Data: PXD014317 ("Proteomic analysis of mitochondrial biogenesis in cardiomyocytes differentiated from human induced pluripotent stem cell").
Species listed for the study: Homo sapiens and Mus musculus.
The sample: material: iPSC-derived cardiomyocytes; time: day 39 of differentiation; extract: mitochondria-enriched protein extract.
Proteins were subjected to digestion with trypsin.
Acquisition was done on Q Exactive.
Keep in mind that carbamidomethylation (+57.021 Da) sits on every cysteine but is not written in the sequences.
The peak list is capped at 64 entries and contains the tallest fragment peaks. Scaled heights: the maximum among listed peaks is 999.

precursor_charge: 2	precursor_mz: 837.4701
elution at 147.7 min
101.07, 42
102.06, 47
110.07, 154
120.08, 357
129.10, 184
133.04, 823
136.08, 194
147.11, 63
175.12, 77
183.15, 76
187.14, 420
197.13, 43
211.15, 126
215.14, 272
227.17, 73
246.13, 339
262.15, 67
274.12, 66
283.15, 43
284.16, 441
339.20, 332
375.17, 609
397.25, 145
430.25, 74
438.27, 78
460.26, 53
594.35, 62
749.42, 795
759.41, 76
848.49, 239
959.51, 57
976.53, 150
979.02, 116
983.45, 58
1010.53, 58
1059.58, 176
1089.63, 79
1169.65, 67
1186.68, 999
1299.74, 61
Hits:
1. TLCLPLQVPLQTYK: very strong
Chemical formula: C77H128N18O21S; Monoisotopic mass: 1672.9222 Da; Precursor mass error: +2.0 ppm; Intensity explained: 75%; Bond coverage: 8 of 13; Protein match: Popeye domain-containing protein 2 (POPDC2, Q9HBU9); Protein positions: 114-127; Observed mass: 1672.926 Da; Residues whose order the peaks leave open: T1-L2, P9-Y13
Ions assigned:
101.07, 42 Imm-Q
102.06, 47 none
110.07, 154 none
120.08, 357 none
129.10, 184 y1-H2O
133.04, 823 Imm-C(cam)
136.08, 194 Imm-Y
147.11, 63 y1
175.12, 77 none
183.15, 76 int. LP-CO
187.14, 420 a2
197.13, 43 b2-H2O
211.15, 126 int. LP
215.14, 272 b2
227.17, 73 none
246.13, 339 int. LC-CO
262.15, 67 none
274.12, 66 int. LC
283.15, 43 none
284.16, 441 none
339.20, 332 int. PLQ
375.17, 609 b3
397.25, 145 none
430.25, 74 none
438.27, 78 int. PLQV
460.26, 53 none
594.35, 62 none
749.42, 795 y6
759.41, 76 none
848.49, 239 y7
959.51, 57 y8-NH3
976.53, 150 y8
979.02, 116 none
983.45, 58 none
1010.53, 58 none
1059.58, 176 none
1089.63, 79 y9
1169.65, 67 y10-NH3
1186.68, 999 y10
1299.74, 61 y11